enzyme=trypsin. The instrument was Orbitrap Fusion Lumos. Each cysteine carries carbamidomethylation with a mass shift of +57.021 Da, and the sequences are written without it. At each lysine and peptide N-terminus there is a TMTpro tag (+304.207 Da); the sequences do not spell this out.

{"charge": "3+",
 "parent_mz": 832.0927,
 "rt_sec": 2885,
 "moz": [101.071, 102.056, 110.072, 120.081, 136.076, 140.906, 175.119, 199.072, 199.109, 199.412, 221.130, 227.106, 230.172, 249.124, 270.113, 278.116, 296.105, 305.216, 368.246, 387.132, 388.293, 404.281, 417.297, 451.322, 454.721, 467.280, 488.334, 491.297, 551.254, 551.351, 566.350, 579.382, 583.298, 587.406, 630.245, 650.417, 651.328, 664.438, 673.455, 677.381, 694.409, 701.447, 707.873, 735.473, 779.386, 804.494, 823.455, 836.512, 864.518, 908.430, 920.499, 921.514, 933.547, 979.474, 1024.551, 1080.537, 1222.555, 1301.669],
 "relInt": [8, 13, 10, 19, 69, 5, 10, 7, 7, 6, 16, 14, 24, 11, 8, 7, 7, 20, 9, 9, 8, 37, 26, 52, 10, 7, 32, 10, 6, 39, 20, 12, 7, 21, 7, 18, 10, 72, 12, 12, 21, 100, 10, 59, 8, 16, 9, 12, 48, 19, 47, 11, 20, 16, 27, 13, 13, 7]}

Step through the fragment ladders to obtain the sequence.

At charge 3+, a precursor m/z of 832.0927 gives a neutral mass of 2493.256 Da.

Reading the y ions from the C-terminus, with water plus a proton (19.018) as the start:
y1 451.322: +432.304 = K(+304.21)
y2 566.350: +115.028 = D
y3 694.409: +128.059 = Q
y4 823.455: +129.046 = E
y5 920.499: +97.044 = P
y6 1080.537: +160.038 = C(+57.02)
The gap from the last y ion to the whole peptide (MH+) is 1413.73, which corresponds to residues not identified by this step

b ions: N-terminus first, starting mass one proton (1.007):
b1 404.281: +403.274 = V with the terminal +304.21
b2 551.351: +147.070 = F
b3 664.438: +113.087 = L/I
b4 735.473: +71.035 = A
b5 864.518: +129.045 = E
b6 1024.551: +160.033 = C(+57.02)
b8 1301.669: +277.118 = perhaps N + Y (order unknown)

Given the precursor mass, the b ion at 1301.669 and the y ion at 1080.537 break bonds that are 113.06 apart: L/I

These steps get as far as VFLAEC<277.118>LCPEQDK, leaving the gaps open. Read L as L or I.

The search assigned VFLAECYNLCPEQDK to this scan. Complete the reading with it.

277.118 = YN (calculated 277.106)
Peptide mass: 2493.253 Da (calculated).

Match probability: 0.99
Explained peaks: 664.438: b3 | 136.076: Y immonium | 735.473: b4 | 451.322: y1 | 864.518: b5 | 920.499: y5 | 551.351: b2 | 404.281: b1 | 1024.551: b6 | 694.409: y3 | 305.216: whole tag | 566.350: y2 | 120.081: F immonium | 227.106: internal-PE | 1080.537: y6 | 102.056: E immonium | 677.381: y3-NH3 | 823.455: y4 | 387.132: internal-CPE | 101.071: Q immonium | 1301.669: b8 | 199.109: internal-PE-CO | 278.116: internal-YN